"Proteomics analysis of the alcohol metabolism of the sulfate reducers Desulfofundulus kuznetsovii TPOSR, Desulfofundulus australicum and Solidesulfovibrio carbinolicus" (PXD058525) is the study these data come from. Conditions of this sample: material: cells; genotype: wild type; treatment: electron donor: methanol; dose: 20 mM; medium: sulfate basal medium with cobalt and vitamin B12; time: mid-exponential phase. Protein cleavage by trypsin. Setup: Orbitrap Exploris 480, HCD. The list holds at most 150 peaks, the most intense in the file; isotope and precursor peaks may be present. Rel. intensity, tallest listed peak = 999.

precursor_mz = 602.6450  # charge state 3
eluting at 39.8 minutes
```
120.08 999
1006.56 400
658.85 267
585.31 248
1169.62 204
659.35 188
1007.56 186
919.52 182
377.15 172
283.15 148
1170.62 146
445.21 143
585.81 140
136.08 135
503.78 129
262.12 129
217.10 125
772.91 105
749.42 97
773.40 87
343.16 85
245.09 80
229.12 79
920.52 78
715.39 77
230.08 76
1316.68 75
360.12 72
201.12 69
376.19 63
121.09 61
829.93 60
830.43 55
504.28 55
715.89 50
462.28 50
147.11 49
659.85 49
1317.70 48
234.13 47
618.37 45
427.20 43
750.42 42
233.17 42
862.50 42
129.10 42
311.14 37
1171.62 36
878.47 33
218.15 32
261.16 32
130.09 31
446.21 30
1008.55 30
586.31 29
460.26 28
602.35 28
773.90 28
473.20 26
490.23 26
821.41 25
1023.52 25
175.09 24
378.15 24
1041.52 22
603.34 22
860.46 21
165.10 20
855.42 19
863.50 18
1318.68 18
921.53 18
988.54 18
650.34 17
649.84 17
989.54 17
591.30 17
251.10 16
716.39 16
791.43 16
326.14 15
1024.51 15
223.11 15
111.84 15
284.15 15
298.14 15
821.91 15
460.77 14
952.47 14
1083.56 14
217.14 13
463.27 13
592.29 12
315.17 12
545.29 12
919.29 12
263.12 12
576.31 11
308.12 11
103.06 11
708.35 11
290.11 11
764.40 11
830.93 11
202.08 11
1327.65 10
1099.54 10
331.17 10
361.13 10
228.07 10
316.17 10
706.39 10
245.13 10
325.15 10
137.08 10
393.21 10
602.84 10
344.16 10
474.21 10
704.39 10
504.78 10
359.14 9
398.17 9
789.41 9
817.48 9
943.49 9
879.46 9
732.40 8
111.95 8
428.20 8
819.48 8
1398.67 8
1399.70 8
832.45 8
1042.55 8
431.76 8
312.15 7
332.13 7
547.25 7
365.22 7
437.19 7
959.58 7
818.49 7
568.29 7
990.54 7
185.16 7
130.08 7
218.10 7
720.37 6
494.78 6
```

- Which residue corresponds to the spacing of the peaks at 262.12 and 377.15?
  The match is aspartate (D): gap 115.03, residue mass 115.03.

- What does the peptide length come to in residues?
  Its length is 15 residues.

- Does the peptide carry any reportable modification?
  Modifications to report: none.

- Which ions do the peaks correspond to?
  m/z 120.08: imm. F
m/z 121.09: imm. F 13C
m/z 129.10: y1-H2O
m/z 130.09: y1-NH3
m/z 136.08: imm. Y
m/z 137.08: imm. Y 13C
m/z 147.11: y1
m/z 201.12: y2-NH3
m/z 202.08: internal ND-CO
m/z 218.15: y2
m/z 223.11: internal YS-CO
m/z 229.12: internal DL
m/z 230.08: internal ND
m/z 233.17: internal LF-CO
m/z 234.13: a2
m/z 245.09: b2-NH3
m/z 251.10: internal YS
m/z 261.16: internal LF
m/z 262.12: b2
m/z 263.12: b2 13C
m/z 283.15: internal FY-CO
m/z 284.15: internal FY-CO 13C
m/z 290.11: internal YSG-H2O
m/z 308.12: internal YSG
m/z 311.14: internal FY
m/z 312.15: internal FY 13C
m/z 343.16: internal NDL
m/z 344.16: internal NDL 13C
m/z 359.14: b3-H2O
m/z 360.12: b3-NH3
m/z 361.13: b3-NH3 13C
m/z 365.22: y3
m/z 376.19: internal DLF
m/z 377.15: b3
m/z 378.15: b3 13C
m/z 398.17: internal FYS
m/z 431.76: y7²⁺
m/z 460.26: y8²⁺
m/z 460.77: y8²⁺ 13C
m/z 473.20: b4-NH3
m/z 474.21: b4-NH3 13C
m/z 490.23: b4
m/z 494.78: y9-H2O²⁺
m/z 503.78: y9²⁺
m/z 504.28: y9²⁺ 13C
m/z 504.78: y9²⁺ 13C2
m/z 576.31: y10-H2O²⁺
m/z 585.31: y10²⁺
m/z 585.81: y10²⁺ 13C
m/z 586.31: y10²⁺ 13C2
m/z 618.37: y5
m/z 649.84: y11-H2O²⁺
m/z 650.34: y11-NH3²⁺
m/z 658.85: y11²⁺
m/z 659.35: y11²⁺ 13C
m/z 659.85: y11²⁺ 13C2
m/z 715.39: y12²⁺
m/z 715.89: y12²⁺ 13C
m/z 716.39: y12²⁺ 13C2
m/z 749.42: y6
m/z 750.42: y6 13C
m/z 772.91: y13²⁺
m/z 773.40: y13²⁺ 13C
m/z 773.90: y13²⁺ 13C2
m/z 829.93: y14²⁺
m/z 830.43: y14²⁺ 13C
m/z 830.93: y14²⁺ 13C2
m/z 862.50: y7
m/z 863.50: y7 13C
m/z 919.52: y8
m/z 920.52: y8 13C
m/z 921.53: y8 13C2
m/z 988.54: y9-H2O
m/z 989.54: y9-H2O 13C
m/z 990.54: y9-H2O 13C2
m/z 1006.56: y9
m/z 1007.56: y9 13C
m/z 1169.62: y10
m/z 1170.62: y10 13C
m/z 1171.62: y10 13C2
m/z 1316.68: y11
m/z 1317.70: y11 13C

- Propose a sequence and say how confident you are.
  FNDLFYSGLMRPFAK, near certain

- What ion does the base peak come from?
  m/z 120.08 is identified as imm. F, representing the immonium ion of phenylalanine.

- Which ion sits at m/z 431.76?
  Peak at m/z 431.76, assigned y7²⁺: the last 7 residues (LMRPFAK), charge 2+.

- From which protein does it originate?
  VacJ family lipoprotein (C3Y92_11070, A0A4P6HM92, Solidesulfovibrio carbinolicus), residues 118 to 132.

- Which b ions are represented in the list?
  b2, b3 and b4.